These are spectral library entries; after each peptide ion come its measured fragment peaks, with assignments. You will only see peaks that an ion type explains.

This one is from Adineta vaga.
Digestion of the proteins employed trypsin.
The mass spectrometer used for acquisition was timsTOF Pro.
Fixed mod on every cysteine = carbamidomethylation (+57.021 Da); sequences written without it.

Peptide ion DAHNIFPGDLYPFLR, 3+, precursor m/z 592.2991
383.194 68 int(PGDL)
435.270 100 y3
438.167 117 b4
532.328 999 y4
695.387 264 y5
698.323 438 b6
967.432 166 b9
980.517 65 y8
1077.554 117 y9
1080.514 62 b10
1243.570 56 b11
Confidence: very strong, 99%

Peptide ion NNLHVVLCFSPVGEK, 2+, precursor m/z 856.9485
333.179 11 y3
479.239 46 b4
511.290 16 y5-H2O
529.301 38 y5
578.307 72 b5
616.327 17 y6
677.371 52 b6
686.367 34 y12^2
763.401 42 y7
773.434 11 b7-NH3
790.457 47 b7
923.431 28 y8
950.484 13 b8
1036.512 53 y9
1135.584 19 y10
1136.581 19 y10 M+1
1234.648 12 y11
1484.804 37 y13
1712.882 999 precursor
Confidence: very strong, 99%

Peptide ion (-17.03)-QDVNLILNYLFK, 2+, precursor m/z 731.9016
294.183 49 y2
298.140 24 a3
326.136 79 b3
391.201 51 int(LNY)
407.267 96 y3
412.184 99 a4
422.167 30 b4-H2O
440.179 367 b4
504.280 50 int(ILNY)
525.269 66 a5
538.266 31 int(NYLF)
553.263 613 b5
570.331 165 y4
649.320 22 b6-NH3
684.372 327 y5
779.433 24 b7
797.455 999 y6
893.523 40 y7-NH3
910.542 579 y7
1023.629 84 y8
Confidence: very strong, 99%